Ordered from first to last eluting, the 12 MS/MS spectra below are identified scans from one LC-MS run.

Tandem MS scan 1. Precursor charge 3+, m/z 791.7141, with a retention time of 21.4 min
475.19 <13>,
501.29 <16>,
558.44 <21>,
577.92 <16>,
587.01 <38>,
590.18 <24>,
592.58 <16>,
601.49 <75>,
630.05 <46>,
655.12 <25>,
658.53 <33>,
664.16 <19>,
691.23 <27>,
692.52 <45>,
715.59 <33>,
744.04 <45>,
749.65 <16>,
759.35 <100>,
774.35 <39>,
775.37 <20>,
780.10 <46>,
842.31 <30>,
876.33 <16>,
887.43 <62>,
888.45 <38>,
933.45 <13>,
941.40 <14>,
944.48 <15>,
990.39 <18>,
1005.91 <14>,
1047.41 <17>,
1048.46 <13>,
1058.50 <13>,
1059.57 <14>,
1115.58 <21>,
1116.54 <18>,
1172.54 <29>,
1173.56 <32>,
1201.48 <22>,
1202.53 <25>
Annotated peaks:
- y15²⁺, 601.49
- b7, 887.43
- y16²⁺, 630.05
- b15²⁺, 692.52
- y20²⁺, 744.04
- b6, 774.35
- b7 13C, 888.45
- y17²⁺, 658.53
- y19²⁺, 715.59
- b20²⁺, 842.31
- b12, 1172.54
- y7, 691.23
- y6, 590.18
- y15, 1201.48
- b11, 1115.58
- b6 13C, 775.37
- b14²⁺, 664.16
- y12, 990.39
- b11 13C, 1116.54
- y13, 1047.41
- y10, 876.33
- b3, 501.29
- b17²⁺, 749.65
- b8, 944.48
- y5, 475.19
- b10, 1058.50
- y13 13C, 1048.46
- y11, 933.45
Matches:
1. [+229.1629]-EAATTAIGGGGGPGGGGGGATDEGGGR (0.99)
Share of listed intensity explained: 68%

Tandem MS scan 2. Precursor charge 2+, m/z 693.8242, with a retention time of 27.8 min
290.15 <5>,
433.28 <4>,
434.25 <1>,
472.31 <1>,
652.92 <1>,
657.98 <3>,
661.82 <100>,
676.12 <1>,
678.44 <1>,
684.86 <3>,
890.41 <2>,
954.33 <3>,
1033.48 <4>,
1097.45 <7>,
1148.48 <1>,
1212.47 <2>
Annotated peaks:
- b7, 1097.45
- y2, 290.15
- precursor-H2O²⁺, 684.86
- a6, 954.33
- b8, 1212.47
- b2, 472.31
Matches:
1. [+229.1629]-IEAYM[+15.9949]EDDR (0.90)
Share of listed intensity explained: 15%

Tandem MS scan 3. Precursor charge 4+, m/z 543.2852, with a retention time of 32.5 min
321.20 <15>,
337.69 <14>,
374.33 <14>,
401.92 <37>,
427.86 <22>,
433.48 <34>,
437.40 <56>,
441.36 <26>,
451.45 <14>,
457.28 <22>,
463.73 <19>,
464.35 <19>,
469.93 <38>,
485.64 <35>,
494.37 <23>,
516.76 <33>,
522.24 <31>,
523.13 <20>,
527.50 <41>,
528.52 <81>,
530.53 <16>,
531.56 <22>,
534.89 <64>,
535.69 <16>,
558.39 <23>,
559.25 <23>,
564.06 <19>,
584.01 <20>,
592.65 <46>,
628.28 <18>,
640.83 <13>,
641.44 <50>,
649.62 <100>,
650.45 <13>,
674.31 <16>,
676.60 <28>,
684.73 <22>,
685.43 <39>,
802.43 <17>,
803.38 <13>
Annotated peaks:
- y9²⁺, 649.62
- y7²⁺, 528.52
- y8²⁺, 592.65
- y9³⁺, 433.48
- b7²⁺, 494.37
- b8²⁺, 558.39
- y10²⁺, 684.73
- y6²⁺, 463.73
- b5, 802.43
- b4, 674.31
Matches:
1. [+229.1629]-SLDEQANQENDALHK[+229.1629] (0.90)
Share of listed intensity explained: 33%

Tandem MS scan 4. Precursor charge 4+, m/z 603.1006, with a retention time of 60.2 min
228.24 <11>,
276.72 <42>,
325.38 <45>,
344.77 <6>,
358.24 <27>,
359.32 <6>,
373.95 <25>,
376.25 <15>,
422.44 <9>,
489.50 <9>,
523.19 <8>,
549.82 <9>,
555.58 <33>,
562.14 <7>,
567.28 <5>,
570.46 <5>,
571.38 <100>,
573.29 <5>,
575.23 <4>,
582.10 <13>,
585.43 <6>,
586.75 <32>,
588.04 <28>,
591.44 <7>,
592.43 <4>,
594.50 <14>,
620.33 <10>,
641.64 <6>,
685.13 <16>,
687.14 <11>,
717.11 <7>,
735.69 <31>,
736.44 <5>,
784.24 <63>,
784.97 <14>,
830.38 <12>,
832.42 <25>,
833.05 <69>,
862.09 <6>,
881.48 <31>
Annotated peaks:
- y13²⁺, 784.24
- b4²⁺, 325.38
- b3²⁺, 276.72
- y14³⁺, 555.58
- y15²⁺, 881.48
- y12²⁺, 735.69
- y15³⁺, 588.04
- b1, 358.24
- b5²⁺, 373.95
- y14²⁺, 832.42
- y1, 376.25
- b2²⁺, 228.24
- y11²⁺, 687.14
- y16³⁺, 620.33
- b6²⁺, 422.44
- y13³⁺, 523.19
- y4, 591.44
- y5²⁺, 344.77
- b12²⁺, 736.44
- y4-H2O, 573.29
Matches:
1. [+229.1629]-QPPPPPPPPHLSLHPSAGK[+229.1629] (0.99)
Share of listed intensity explained: 56%

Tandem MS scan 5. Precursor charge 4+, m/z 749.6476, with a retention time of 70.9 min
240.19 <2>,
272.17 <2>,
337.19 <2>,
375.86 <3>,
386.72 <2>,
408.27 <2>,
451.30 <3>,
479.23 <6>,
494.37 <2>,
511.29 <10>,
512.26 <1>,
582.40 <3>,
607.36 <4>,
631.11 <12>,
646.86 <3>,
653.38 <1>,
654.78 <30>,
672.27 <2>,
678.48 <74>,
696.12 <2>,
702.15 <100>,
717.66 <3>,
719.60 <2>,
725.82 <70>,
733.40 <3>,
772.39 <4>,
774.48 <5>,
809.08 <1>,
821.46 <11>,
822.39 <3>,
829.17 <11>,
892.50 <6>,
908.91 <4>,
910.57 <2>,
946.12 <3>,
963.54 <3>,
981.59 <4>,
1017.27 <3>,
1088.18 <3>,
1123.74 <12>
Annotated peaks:
- b23²⁺, 1123.74
- y9, 821.46
- y5, 511.29
- y10, 892.50
- b13²⁺, 774.48
- b19²⁺, 981.59
- b5, 772.39
- b18²⁺, 946.12
- y8-NH3, 733.40
- y6, 582.40
- b20²⁺, 1017.27
- y8²⁺, 375.86
- b10²⁺, 646.86
- b22²⁺, 1088.18
- y9 13C, 822.39
- y11, 963.54
- b17²⁺, 910.57
- y2, 272.17
- y7, 653.38
- y5 13C, 512.26
Matches:
1. [+229.1629]-FPAQVPSAHQPSASGGAAAAAAAPAAPAAPR (0.90)
Share of listed intensity explained: 20%

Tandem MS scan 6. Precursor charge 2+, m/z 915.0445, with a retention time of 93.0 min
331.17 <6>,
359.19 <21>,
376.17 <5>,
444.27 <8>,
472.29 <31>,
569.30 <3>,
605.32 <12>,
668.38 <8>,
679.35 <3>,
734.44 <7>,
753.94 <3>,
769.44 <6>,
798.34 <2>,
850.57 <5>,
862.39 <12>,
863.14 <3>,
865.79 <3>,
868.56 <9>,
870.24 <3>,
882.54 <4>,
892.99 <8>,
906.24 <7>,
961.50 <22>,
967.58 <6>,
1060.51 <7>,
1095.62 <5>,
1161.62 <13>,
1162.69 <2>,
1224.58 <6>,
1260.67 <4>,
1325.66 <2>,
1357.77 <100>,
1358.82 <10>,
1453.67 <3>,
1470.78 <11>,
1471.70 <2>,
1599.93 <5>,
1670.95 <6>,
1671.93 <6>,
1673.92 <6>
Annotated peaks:
- y10, 1357.77
- b2, 472.29
- y6, 961.50
- b1, 359.19
- y8, 1161.62
- y5, 862.39
- y3, 605.32
- y11, 1470.78
- y10 13C, 1358.82
- b6, 868.56
- b4, 668.38
- a2, 444.27
- y7, 1060.51
- precursor-H2O²⁺, 906.24
- y4, 734.44
- b7, 967.58
- b9, 1224.58
- b5, 769.44
- a1, 331.17
- b8, 1095.62
- y1, 376.17
- b6-H2O, 850.57
- y9, 1260.67
- b3, 569.30
- y10²⁺, 679.35
- y11 13C, 1471.70
- y8 13C, 1162.69
- b10, 1325.66
Matches:
1. [+229.1629]-EIPVTVVQETQK[+229.1629] (0.99)
Share of listed intensity explained: 87%

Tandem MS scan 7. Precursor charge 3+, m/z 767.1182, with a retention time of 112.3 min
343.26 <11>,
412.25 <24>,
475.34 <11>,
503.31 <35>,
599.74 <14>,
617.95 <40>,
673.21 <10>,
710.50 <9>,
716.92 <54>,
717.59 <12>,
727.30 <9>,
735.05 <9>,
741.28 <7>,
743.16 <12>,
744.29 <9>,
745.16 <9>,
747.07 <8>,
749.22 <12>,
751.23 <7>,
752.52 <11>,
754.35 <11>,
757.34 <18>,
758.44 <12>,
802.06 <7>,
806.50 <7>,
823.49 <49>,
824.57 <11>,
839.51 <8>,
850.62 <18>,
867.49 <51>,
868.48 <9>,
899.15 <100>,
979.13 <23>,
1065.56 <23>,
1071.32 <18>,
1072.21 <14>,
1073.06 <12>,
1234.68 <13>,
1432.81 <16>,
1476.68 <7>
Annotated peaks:
- y16²⁺, 899.15
- y12²⁺, 716.92
- b6, 867.49
- y5, 823.49
- y10²⁺, 617.95
- b2, 503.31
- y5²⁺ or y10³⁺, 412.25
- b8, 1065.56
- y17²⁺, 979.13
- y15²⁺, 850.62
- y12, 1432.81
- y16³⁺, 599.74
- y10, 1234.68
- b1, 343.26
- y5 13C, 824.57
- a2, 475.34
- b5, 754.35
- b6 13C, 868.48
- a6, 839.51
- b13, 1476.68
- y5-NH3, 806.50
- y14²⁺, 802.06
Matches:
1. [+229.1629]-LC[+57.0215]PPGIPTPGSGLPPPRK[+229.1629] (0.90)
Share of listed intensity explained: 73%

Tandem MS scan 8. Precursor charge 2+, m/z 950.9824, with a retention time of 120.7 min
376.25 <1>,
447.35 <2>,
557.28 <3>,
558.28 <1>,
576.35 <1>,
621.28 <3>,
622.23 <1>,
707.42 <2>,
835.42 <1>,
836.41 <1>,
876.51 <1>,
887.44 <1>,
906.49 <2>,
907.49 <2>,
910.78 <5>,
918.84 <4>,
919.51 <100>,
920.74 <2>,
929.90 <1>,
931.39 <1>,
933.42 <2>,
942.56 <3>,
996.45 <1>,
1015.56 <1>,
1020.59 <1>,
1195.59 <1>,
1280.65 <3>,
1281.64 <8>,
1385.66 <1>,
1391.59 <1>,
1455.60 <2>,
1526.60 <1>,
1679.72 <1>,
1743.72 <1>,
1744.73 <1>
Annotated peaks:
- y9, 1280.65
- b3, 621.28
- y6, 906.49
- y2, 447.35
- y4, 707.42
- y1, 376.25
- y3, 576.35
- b3 13C, 622.23
- y5, 835.42
Matches:
1. [+229.1629]-EM[+15.9949]DNFLAQMEAK[+229.1629] (0.90)
Share of listed intensity explained: 10%

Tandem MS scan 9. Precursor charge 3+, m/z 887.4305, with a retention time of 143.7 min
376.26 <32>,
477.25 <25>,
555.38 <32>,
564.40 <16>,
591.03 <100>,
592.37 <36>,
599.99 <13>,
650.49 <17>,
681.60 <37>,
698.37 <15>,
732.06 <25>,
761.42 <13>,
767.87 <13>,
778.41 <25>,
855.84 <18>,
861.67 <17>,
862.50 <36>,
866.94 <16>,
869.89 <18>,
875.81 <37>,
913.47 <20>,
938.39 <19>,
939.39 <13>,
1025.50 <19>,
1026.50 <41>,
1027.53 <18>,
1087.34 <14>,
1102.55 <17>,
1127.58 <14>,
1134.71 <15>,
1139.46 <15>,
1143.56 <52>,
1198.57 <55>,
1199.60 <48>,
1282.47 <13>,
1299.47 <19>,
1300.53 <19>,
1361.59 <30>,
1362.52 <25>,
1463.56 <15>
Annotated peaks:
- b9-H2O²⁺, 591.03
- b9, 1198.57
- b9 13C, 1199.60
- b7, 1026.50
- b10²⁺, 681.60
- y3, 592.37
- y1, 376.26
- b10, 1361.59
- y2, 477.25
- y9²⁺, 732.06
- b10 13C, 1362.52
- y4, 778.41
- b6, 913.47
- y8, 1299.47
- y6, 1025.50
- y8 13C, 1300.53
- y5, 938.39
- b7 13C, 1027.53
- b13²⁺, 861.67
- y8²⁺, 650.49
- b8²⁺, 564.40
- b4, 698.37
- y7, 1139.46
- b8, 1127.58
- y16²⁺, 1087.34
- b9²⁺, 599.99
- y8-NH3, 1282.47
- y5 13C, 939.39
- b11²⁺, 761.42
Matches:
1. [+229.1629]-EEPLSQITAYC[+57.0215]NSC[+57.0215]WDTK[+229.1629] (0.99)
Share of listed intensity explained: 74%

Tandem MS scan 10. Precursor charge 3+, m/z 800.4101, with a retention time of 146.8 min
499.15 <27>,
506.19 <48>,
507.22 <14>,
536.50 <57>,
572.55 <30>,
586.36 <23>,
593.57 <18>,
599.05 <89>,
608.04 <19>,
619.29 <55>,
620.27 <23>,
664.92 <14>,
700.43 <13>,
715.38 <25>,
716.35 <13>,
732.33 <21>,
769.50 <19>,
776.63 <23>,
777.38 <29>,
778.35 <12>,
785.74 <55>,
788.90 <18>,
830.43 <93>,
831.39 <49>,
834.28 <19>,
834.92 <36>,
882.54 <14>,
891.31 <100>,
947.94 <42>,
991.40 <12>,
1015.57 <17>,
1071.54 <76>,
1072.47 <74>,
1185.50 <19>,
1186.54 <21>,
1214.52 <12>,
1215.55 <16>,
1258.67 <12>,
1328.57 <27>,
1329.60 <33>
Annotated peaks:
- b15²⁺, 891.31
- b6, 830.43
- b10-H2O²⁺, 599.05
- y9, 1071.54
- y9²⁺, 536.50
- y14²⁺, 785.74
- y5, 619.29
- b6 13C, 831.39
- y4, 506.19
- b16²⁺, 947.94
- b11, 1328.57
- b5, 715.38
- y5 13C, 620.27
- y6, 732.33
- b10²⁺, 608.04
- y10, 1185.50
- y10²⁺, 593.57
- b11²⁺, 664.92
- y4 13C, 507.22
- b5 13C, 716.35
- b10, 1214.52
Matches:
1. [+229.1629]-GDVTLDPDTANPELILSEDR (0.90)
Share of listed intensity explained: 66%

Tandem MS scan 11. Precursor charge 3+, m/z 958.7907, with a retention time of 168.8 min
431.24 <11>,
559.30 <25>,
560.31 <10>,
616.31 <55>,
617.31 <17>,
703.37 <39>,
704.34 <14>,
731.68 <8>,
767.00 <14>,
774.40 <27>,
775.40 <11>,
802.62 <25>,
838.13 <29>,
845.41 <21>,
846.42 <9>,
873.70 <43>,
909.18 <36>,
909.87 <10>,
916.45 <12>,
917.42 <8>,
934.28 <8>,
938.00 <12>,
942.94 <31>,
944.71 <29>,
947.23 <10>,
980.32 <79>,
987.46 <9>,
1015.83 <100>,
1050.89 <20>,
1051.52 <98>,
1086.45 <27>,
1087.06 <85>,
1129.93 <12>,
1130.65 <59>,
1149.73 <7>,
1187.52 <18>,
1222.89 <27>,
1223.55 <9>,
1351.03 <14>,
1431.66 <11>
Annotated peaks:
- b20²⁺, 1015.83
- b19²⁺, 980.32
- y6, 616.31
- b16²⁺, 873.70
- y7, 703.37
- b17²⁺, 909.18
- b15²⁺, 838.13
- y21²⁺ or b18²⁺, 944.71
- b22²⁺, 1086.45
- b26²⁺, 1222.89
- y8, 774.40
- b14²⁺, 802.62
- y5, 559.30
- y9, 845.41
- b21²⁺, 1050.89
- b25²⁺, 1187.52
- y6 13C, 617.31
- y7 13C, 704.34
- b13²⁺, 767.00
- b28²⁺, 1351.03
- y10, 916.45
- b23²⁺, 1129.93
- y3, 431.24
- y8 13C, 775.40
- y5 13C, 560.31
- y11 or b8, 987.46
- y9 13C, 846.42
- b12²⁺, 731.68
- y10 13C, 917.42
- b24-H2O²⁺, 1149.73
Matches:
1. [+229.1629]-GPADMASQC[+57.0215]WGAAAAAAAAAAASGGAQQR (0.90)
Share of listed intensity explained: 69%

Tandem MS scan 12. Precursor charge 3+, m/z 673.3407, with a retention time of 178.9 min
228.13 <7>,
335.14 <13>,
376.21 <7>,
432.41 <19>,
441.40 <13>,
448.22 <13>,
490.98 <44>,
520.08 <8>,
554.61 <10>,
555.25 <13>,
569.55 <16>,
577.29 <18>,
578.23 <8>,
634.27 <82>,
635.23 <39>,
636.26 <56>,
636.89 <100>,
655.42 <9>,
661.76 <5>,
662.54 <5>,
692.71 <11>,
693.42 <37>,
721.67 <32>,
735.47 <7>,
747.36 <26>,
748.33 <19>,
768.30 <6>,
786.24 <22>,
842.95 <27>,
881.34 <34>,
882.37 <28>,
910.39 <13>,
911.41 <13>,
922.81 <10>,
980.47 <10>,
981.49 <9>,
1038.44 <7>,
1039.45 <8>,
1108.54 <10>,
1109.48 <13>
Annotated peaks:
- y5, 634.27
- b8²⁺, 636.26
- b6²⁺, 490.98
- y5 13C, 635.23
- b5, 881.34
- b10²⁺, 721.67
- y6, 747.36
- b11²⁺, 786.24
- y4, 577.29
- y9²⁺, 569.55
- y7, 910.39
- b7²⁺, 555.25
- y2, 335.14
- y3, 448.22
- b5²⁺, 441.40
- b9²⁺, 692.71
- b6, 980.47
- b7, 1108.54
- b13²⁺, 922.81
- y4 13C, 578.23
- y8²⁺, 520.08
- y8, 1038.44
- b4, 768.30
Matches:
1. [+229.1629]-YNC[+57.0215]TIVQYIGELC[+57.0215]R (0.99)
Share of listed intensity explained: 61%

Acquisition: Sample from Homo sapiens. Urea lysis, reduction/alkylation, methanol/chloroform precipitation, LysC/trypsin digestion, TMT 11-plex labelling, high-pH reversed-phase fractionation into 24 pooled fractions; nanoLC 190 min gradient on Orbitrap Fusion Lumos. Conditions of this sample: run type: fraction series; strain: Jurkat; material: cells; health: T-cell acute lymphoblastic leukemia cell line; time: 4 hours; tmt channels: vehicle (DMSO) x3, ALV1 1 µM, ALV2 1 µM; fraction: 6. Cleavage enzyme: trypsin. Fragment spectra were generated by CID and measured on Orbitrap Fusion Lumos. Fragment masses are of low resolution, good to about 0.5 m/z.